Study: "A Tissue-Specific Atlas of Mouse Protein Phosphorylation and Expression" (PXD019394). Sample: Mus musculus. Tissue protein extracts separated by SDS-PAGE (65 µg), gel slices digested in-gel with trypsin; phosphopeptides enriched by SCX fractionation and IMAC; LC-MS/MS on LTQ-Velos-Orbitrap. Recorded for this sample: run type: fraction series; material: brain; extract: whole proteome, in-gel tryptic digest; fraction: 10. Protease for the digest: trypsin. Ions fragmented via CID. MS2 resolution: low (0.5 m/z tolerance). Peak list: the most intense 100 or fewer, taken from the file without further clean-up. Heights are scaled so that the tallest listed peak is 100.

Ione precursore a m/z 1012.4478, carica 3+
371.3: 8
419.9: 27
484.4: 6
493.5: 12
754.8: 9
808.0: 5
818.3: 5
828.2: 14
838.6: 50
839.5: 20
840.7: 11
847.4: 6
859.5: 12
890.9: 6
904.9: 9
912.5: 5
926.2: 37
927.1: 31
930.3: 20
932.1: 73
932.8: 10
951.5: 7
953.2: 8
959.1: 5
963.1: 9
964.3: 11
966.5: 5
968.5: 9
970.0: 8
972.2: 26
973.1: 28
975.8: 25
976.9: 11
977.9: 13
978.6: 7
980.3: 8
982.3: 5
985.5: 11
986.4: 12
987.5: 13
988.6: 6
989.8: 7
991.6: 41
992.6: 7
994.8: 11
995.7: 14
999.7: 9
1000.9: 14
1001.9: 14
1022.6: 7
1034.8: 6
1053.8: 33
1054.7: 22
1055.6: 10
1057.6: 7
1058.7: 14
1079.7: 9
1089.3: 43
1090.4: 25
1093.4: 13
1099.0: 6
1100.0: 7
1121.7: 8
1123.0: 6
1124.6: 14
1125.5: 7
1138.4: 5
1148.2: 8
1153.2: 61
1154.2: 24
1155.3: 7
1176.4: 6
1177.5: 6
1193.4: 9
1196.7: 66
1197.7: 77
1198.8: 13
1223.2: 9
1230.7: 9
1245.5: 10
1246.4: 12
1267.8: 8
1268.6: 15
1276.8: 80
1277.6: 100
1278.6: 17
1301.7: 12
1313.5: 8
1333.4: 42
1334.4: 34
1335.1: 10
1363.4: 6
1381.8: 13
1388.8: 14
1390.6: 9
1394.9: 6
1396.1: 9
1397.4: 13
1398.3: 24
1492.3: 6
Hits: {"IEQLC(+57.02)SGAAYC(+57.02)QFM(+15.99)DM(+15.99)LFPGC(+57.02)VHLR": 0.99}
Precursor error: -1.7 ppm; Bond coverage: 16 of 24; Protein: Microtubule-associated protein RP/EB family member 3 (Mapre3, Q6PER3); Residues: 35-59
Explained peaks:
m/z 1276.8: y21^2
m/z 932.1: y23^3
m/z 1196.7: y20^2
m/z 1153.2: y19^2
m/z 838.6: b14^2 or y7
m/z 1089.3: y17^2
m/z 1333.4: y22^2
m/z 1053.8: y16^2
m/z 419.9: y7^2
m/z 972.2: y15^2
m/z 930.3: b9
m/z 1124.6: y18^2
m/z 828.2: y13^2
m/z 1093.4: b10
m/z 1397.4: y23^2
m/z 859.5: b8
m/z 493.5: y8^2
m/z 985.5: y8
m/z 1245.5: y10
m/z 754.8: y12^2
m/z 968.5: y8-NH3
m/z 1148.2: b19^2
m/z 484.4: b4
m/z 1176.4: b20^2
m/z 912.5: b9-H2O